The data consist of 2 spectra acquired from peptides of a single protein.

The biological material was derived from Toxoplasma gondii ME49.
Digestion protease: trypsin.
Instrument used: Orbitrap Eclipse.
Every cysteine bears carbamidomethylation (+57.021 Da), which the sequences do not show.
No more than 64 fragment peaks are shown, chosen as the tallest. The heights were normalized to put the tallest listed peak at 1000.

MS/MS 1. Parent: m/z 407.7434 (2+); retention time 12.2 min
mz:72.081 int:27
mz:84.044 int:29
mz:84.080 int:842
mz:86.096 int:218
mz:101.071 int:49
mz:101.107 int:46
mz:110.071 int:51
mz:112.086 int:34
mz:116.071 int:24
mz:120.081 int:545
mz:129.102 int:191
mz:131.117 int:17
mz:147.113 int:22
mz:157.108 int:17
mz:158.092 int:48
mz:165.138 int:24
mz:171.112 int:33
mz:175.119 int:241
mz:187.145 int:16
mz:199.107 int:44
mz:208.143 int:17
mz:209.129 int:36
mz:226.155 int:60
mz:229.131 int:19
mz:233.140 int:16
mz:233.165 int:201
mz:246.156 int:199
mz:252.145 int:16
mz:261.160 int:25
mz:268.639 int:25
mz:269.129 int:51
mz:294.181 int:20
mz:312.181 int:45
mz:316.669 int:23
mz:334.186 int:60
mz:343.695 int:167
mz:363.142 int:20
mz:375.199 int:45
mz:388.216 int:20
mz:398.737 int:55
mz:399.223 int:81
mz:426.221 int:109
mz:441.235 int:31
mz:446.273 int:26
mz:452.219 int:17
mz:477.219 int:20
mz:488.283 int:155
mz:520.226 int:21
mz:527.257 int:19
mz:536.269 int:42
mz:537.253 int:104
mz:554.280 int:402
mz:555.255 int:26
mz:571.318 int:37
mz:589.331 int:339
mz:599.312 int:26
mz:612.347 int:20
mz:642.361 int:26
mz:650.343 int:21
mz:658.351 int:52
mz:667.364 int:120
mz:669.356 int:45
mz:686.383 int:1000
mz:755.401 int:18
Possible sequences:
1. KPTLEAR (prob. 0.99)
Ions assigned:
| m/z | ion |
|---|---|
| 175.119 | y_1 |
| 246.156 | y_2 |
| 375.199 | y_3 |
| 488.283 | y_4 |
| 589.331 | y_5 |
| 686.383 | y_6 |
| 343.695 | y_6^2+ |
| 226.155 | b_2 |
| 157.108 | y_1-H2O |
| 158.092 | y_1-NH3 |
| 229.131 | y_2-NH3 |
| 571.318 | y_5-H2O |
| 669.356 | y_6-NH3 |
| 208.143 | b_2-H2O |
| 209.129 | b_2-NH3 |
| 101.107 | a_1 |
| 398.737 | precursor-H2O^2+ |
| 171.112 | int(PT-CO) |
| 199.107 | int(PT) |
| 441.235 | int(PTLE) |
| 84.044 | immonium E-H2O |
| 84.080 | immonium K-NH3 |
| 86.096 | immonium L/I |
| 112.086 | immonium R-NH3 |

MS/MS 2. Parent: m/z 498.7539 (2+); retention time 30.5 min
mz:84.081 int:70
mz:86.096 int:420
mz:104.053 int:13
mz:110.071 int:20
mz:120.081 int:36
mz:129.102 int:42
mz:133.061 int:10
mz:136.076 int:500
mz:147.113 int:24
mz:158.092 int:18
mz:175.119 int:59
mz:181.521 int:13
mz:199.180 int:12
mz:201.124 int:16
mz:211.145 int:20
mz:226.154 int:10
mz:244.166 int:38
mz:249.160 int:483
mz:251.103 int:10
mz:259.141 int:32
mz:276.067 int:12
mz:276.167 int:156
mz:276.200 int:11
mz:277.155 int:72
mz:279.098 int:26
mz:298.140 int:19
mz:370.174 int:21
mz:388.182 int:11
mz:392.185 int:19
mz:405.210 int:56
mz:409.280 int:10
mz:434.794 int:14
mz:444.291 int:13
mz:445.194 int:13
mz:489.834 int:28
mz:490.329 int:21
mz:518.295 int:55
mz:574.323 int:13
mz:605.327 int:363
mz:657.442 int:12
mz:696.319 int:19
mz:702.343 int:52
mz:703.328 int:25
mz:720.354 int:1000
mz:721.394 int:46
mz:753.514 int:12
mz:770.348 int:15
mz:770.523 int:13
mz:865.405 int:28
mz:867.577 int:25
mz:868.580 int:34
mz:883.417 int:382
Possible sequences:
1. LYDSIETR (prob. 0.99)
Ions assigned:
| m/z | ion |
|---|---|
| 175.119 | y_1 |
| 276.167 | y_2 |
| 405.210 | y_3 |
| 518.295 | y_4 |
| 605.327 | y_5 |
| 720.354 | y_6 |
| 883.417 | y_7 |
| 277.155 | b_2 |
| 392.185 | b_3 |
| 158.092 | y_1-NH3 |
| 388.182 | y_3-NH3 |
| 702.343 | y_6-H2O |
| 865.405 | y_7-H2O |
| 703.328 | b_6-H2O |
| 249.160 | a_2 |
| 201.124 | int(SI) |
| 251.103 | int(YD-CO) |
| 279.098 | int(YD) |
| 445.194 | int(DSIE) |
| 86.096 | immonium L/I |
| 136.076 | immonium Y |

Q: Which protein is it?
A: Replication factor C subunit 1 (TGME49_235170, S8GEA3).

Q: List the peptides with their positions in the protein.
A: KPTLEAR (563-569), LYDSIETR (1136-1143).

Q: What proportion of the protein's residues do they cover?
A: Residue count: 15 covered of 1260 total (1%).